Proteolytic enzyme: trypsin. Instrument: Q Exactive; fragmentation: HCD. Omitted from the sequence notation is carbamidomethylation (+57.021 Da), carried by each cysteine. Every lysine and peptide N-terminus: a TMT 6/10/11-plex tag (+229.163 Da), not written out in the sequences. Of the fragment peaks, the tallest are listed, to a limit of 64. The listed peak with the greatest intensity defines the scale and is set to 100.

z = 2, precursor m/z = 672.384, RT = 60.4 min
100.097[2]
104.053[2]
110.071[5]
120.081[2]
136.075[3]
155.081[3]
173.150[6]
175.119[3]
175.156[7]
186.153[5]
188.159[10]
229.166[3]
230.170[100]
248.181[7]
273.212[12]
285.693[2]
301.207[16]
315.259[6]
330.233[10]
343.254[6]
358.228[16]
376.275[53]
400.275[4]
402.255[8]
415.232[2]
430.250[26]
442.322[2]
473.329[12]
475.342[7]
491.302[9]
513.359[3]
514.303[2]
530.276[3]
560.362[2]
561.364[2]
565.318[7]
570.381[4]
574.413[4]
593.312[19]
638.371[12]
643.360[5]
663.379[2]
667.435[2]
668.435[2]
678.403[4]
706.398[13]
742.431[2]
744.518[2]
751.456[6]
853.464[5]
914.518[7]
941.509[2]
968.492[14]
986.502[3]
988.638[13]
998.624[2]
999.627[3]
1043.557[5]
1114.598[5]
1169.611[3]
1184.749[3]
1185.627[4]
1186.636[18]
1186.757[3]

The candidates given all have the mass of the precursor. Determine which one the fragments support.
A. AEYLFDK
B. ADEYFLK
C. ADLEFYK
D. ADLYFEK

A
The b and y ions that match come to 12 for A, 4 for B, 4 for C and 4 for D.

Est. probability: 0.99
Fragment assignments: 120.081 [imm. F]; 136.075 [imm. Y]; 230.170 [intact tag]; 273.212 [a1]; 301.207 [b1]; 376.275 [y1]; 402.255 [a2]; 430.250 [b2]; 491.302 [y2]; 565.318 [a3]; 593.312 [b3]; 638.371 [y3]; 663.379 [prec-H2O 2+]; 678.403 [a4]; 706.398 [b4]; 751.456 [y4]; 853.464 [b5]; 914.518 [y5]; 968.492 [b6]; 1043.557 [y6]